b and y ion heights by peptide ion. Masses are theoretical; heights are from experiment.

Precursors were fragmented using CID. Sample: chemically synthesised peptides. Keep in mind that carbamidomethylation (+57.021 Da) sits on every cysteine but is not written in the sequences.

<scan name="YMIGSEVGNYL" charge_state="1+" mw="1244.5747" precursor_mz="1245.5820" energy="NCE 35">
<peakList>
  <ion mz="465.22" intensity="1" annotation="b4"/>
  <ion mz="466.23" intensity="1" annotation="y4"/>
  <ion mz="552.25" intensity="1" annotation="b5"/>
  <ion mz="565.30" intensity="9" annotation="y5"/>
  <ion mz="681.29" intensity="8" annotation="b6"/>
  <ion mz="694.34" intensity="4" annotation="y6"/>
  <ion mz="780.36" intensity="25" annotation="b7"/>
  <ion mz="781.37" intensity="5" annotation="y7"/>
  <ion mz="837.38" intensity="8" annotation="b8"/>
  <ion mz="838.39" intensity="12" annotation="y8"/>
  <ion mz="951.48" intensity="53" annotation="y9"/>
  <ion mz="1114.49" intensity="100" annotation="b10"/>
</peakList>
</scan>

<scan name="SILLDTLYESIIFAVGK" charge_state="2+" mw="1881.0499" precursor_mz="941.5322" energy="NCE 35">
<peakList>
  <ion mz="303.20" intensity="9" annotation="y3"/>
  <ion mz="314.21" intensity="4" annotation="b3"/>
  <ion mz="374.24" intensity="17" annotation="y4"/>
  <ion mz="417.76" intensity="1" annotation="y8^2"/>
  <ion mz="427.29" intensity="6" annotation="b4"/>
  <ion mz="521.31" intensity="30" annotation="y5"/>
  <ion mz="542.32" intensity="9" annotation="b5"/>
  <ion mz="563.81" intensity="4" annotation="y10^2"/>
  <ion mz="634.39" intensity="35" annotation="y6"/>
  <ion mz="643.37" intensity="13" annotation="b6"/>
  <ion mz="728.39" intensity="5" annotation="y13^2"/>
  <ion mz="747.48" intensity="27" annotation="y7"/>
  <ion mz="756.45" intensity="29" annotation="b7"/>
  <ion mz="784.93" intensity="10" annotation="y14^2"/>
  <ion mz="834.51" intensity="50" annotation="y8"/>
  <ion mz="841.47" intensity="27" annotation="y15^2"/>
  <ion mz="898.02" intensity="20" annotation="y16^2"/>
  <ion mz="919.51" intensity="70" annotation="b8"/>
  <ion mz="963.55" intensity="37" annotation="y9"/>
  <ion mz="1048.56" intensity="18" annotation="b9"/>
  <ion mz="1126.61" intensity="100" annotation="y10"/>
  <ion mz="1135.59" intensity="9" annotation="b10"/>
  <ion mz="1239.70" intensity="13" annotation="y11"/>
  <ion mz="1248.67" intensity="7" annotation="b11"/>
  <ion mz="1340.75" intensity="13" annotation="y12"/>
  <ion mz="1361.76" intensity="18" annotation="b12"/>
  <ion mz="1455.77" intensity="20" annotation="y13"/>
  <ion mz="1508.82" intensity="5" annotation="b13"/>
  <ion mz="1568.86" intensity="4" annotation="y14"/>
  <ion mz="1579.86" intensity="9" annotation="b14"/>
  <ion mz="1678.93" intensity="34" annotation="b15"/>
  <ion mz="1735.95" intensity="4" annotation="b16"/>
</peakList>
</scan>

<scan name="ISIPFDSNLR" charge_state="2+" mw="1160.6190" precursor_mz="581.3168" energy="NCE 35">
<peakList>
  <ion mz="201.12" intensity="2" annotation="b2"/>
  <ion mz="314.21" intensity="3" annotation="b3"/>
  <ion mz="424.72" intensity="37" annotation="y7^2"/>
  <ion mz="481.26" intensity="24" annotation="y8^2"/>
  <ion mz="489.28" intensity="2" annotation="y4"/>
  <ion mz="604.30" intensity="2" annotation="y5"/>
  <ion mz="751.37" intensity="2" annotation="y6"/>
  <ion mz="848.43" intensity="100" annotation="y7"/>
  <ion mz="961.51" intensity="4" annotation="y8"/>
  <ion mz="1048.54" intensity="1" annotation="y9"/>
</peakList>
</scan>

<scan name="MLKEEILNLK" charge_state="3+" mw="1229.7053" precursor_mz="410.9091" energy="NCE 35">
<peakList>
  <ion mz="244.17" intensity="2" annotation="y4^2"/>
  <ion mz="245.13" intensity="3" annotation="b2"/>
  <ion mz="300.71" intensity="2" annotation="y5^2"/>
  <ion mz="316.16" intensity="1" annotation="b5^2"/>
  <ion mz="372.70" intensity="4" annotation="b6^2"/>
  <ion mz="373.23" intensity="2" annotation="b3"/>
  <ion mz="374.24" intensity="6" annotation="y3"/>
  <ion mz="487.32" intensity="18" annotation="y4"/>
  <ion mz="493.80" intensity="19" annotation="y8^2"/>
  <ion mz="550.34" intensity="100" annotation="y9^2"/>
  <ion mz="600.41" intensity="3" annotation="y5"/>
  <ion mz="631.31" intensity="5" annotation="b5"/>
  <ion mz="744.40" intensity="2" annotation="b6"/>
  <ion mz="858.49" intensity="3" annotation="y7"/>
</peakList>
</scan>

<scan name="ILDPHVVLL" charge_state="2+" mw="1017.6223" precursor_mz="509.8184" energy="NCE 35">
<peakList>
  <ion mz="227.18" intensity="32" annotation="b2"/>
  <ion mz="245.19" intensity="18" annotation="y2"/>
  <ion mz="342.20" intensity="19" annotation="b3"/>
  <ion mz="344.25" intensity="4" annotation="y3"/>
  <ion mz="387.73" intensity="13" annotation="b7^2"/>
  <ion mz="443.32" intensity="5" annotation="y4"/>
  <ion mz="444.27" intensity="46" annotation="b8^2"/>
  <ion mz="453.28" intensity="4" annotation="y8^2"/>
  <ion mz="576.31" intensity="2" annotation="b5"/>
  <ion mz="580.38" intensity="7" annotation="y5"/>
  <ion mz="675.38" intensity="11" annotation="b6"/>
  <ion mz="677.43" intensity="36" annotation="y6"/>
  <ion mz="774.45" intensity="57" annotation="b7"/>
  <ion mz="792.46" intensity="100" annotation="y7"/>
  <ion mz="887.53" intensity="39" annotation="b8"/>
  <ion mz="905.55" intensity="9" annotation="y8"/>
</peakList>
</scan>

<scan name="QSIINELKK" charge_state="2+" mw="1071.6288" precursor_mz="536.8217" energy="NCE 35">
<peakList>
  <ion mz="472.79" intensity="50" annotation="y8^2"/>
  <ion mz="517.33" intensity="50" annotation="y4"/>
  <ion mz="631.38" intensity="100" annotation="y5"/>
  <ion mz="744.46" intensity="100" annotation="y6"/>
  <ion mz="857.55" intensity="50" annotation="y7"/>
</peakList>
</scan>

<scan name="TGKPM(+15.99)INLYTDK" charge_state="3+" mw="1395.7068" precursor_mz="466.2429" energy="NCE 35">
<peakList>
  <ion mz="147.11" intensity="2" annotation="y1"/>
  <ion mz="159.08" intensity="3" annotation="b2"/>
  <ion mz="262.14" intensity="4" annotation="y2"/>
  <ion mz="263.63" intensity="4" annotation="y4^2"/>
  <ion mz="266.13" intensity="3" annotation="b5^2"/>
  <ion mz="287.17" intensity="4" annotation="b3"/>
  <ion mz="320.17" intensity="4" annotation="y5^2"/>
  <ion mz="322.68" intensity="11" annotation="b6^2"/>
  <ion mz="363.19" intensity="23" annotation="y3"/>
  <ion mz="377.19" intensity="7" annotation="y6^2"/>
  <ion mz="379.70" intensity="35" annotation="b7^2"/>
  <ion mz="433.73" intensity="5" annotation="y7^2"/>
  <ion mz="436.24" intensity="17" annotation="b8^2"/>
  <ion mz="517.77" intensity="1" annotation="b9^2"/>
  <ion mz="526.25" intensity="77" annotation="y4"/>
  <ion mz="531.26" intensity="15" annotation="b5"/>
  <ion mz="555.78" intensity="20" annotation="y9^2"/>
  <ion mz="568.29" intensity="2" annotation="b10^2"/>
  <ion mz="619.83" intensity="36" annotation="y10^2"/>
  <ion mz="625.81" intensity="7" annotation="b11^2"/>
  <ion mz="639.33" intensity="68" annotation="y5"/>
  <ion mz="644.34" intensity="12" annotation="b6"/>
  <ion mz="648.34" intensity="100" annotation="y11^2"/>
  <ion mz="753.38" intensity="23" annotation="y6"/>
  <ion mz="758.39" intensity="10" annotation="b7"/>
  <ion mz="866.46" intensity="2" annotation="y7"/>
  <ion mz="871.47" intensity="4" annotation="b8"/>
</peakList>
</scan>

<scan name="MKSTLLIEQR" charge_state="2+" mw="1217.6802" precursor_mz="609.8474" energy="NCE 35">
<peakList>
  <ion mz="260.14" intensity="15" annotation="b2"/>
  <ion mz="303.18" intensity="17" annotation="y2"/>
  <ion mz="329.70" intensity="3" annotation="y5^2"/>
  <ion mz="347.17" intensity="5" annotation="b3"/>
  <ion mz="432.22" intensity="19" annotation="y3"/>
  <ion mz="448.22" intensity="2" annotation="b4"/>
  <ion mz="458.76" intensity="2" annotation="b8^2"/>
  <ion mz="522.79" intensity="2" annotation="b9^2"/>
  <ion mz="544.33" intensity="15" annotation="y9^2"/>
  <ion mz="545.30" intensity="26" annotation="y4"/>
  <ion mz="561.31" intensity="15" annotation="b5"/>
  <ion mz="658.39" intensity="37" annotation="y5"/>
  <ion mz="674.39" intensity="14" annotation="b6"/>
  <ion mz="771.47" intensity="15" annotation="y6"/>
  <ion mz="787.47" intensity="14" annotation="b7"/>
  <ion mz="872.52" intensity="22" annotation="y7"/>
  <ion mz="916.52" intensity="16" annotation="b8"/>
  <ion mz="959.55" intensity="100" annotation="y8"/>
  <ion mz="1044.58" intensity="3" annotation="b9"/>
  <ion mz="1087.65" intensity="3" annotation="y9"/>
</peakList>
</scan>

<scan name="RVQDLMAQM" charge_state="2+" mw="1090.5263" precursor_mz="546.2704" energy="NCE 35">
<peakList>
  <ion mz="278.12" intensity="13" annotation="y2"/>
  <ion mz="349.15" intensity="20" annotation="y3"/>
  <ion mz="372.20" intensity="5" annotation="b6^2"/>
  <ion mz="384.24" intensity="6" annotation="b3"/>
  <ion mz="407.72" intensity="50" annotation="b7^2"/>
  <ion mz="471.74" intensity="54" annotation="b8^2"/>
  <ion mz="480.19" intensity="19" annotation="y4"/>
  <ion mz="499.26" intensity="4" annotation="b4"/>
  <ion mz="593.28" intensity="2" annotation="y5"/>
  <ion mz="612.35" intensity="29" annotation="b5"/>
  <ion mz="708.31" intensity="100" annotation="y6"/>
  <ion mz="743.39" intensity="66" annotation="b6"/>
  <ion mz="814.42" intensity="37" annotation="b7"/>
  <ion mz="942.48" intensity="30" annotation="b8"/>
</peakList>
</scan>

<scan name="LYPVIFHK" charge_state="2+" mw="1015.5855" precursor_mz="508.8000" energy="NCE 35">
<peakList>
  <ion mz="277.15" intensity="20" annotation="b2"/>
  <ion mz="370.73" intensity="100" annotation="y6^2"/>
  <ion mz="431.24" intensity="3" annotation="y3"/>
  <ion mz="452.26" intensity="7" annotation="y7^2"/>
  <ion mz="544.32" intensity="6" annotation="y4"/>
  <ion mz="643.39" intensity="3" annotation="y5"/>
  <ion mz="740.45" intensity="92" annotation="y6"/>
  <ion mz="870.49" intensity="3" annotation="b7"/>
</peakList>
</scan>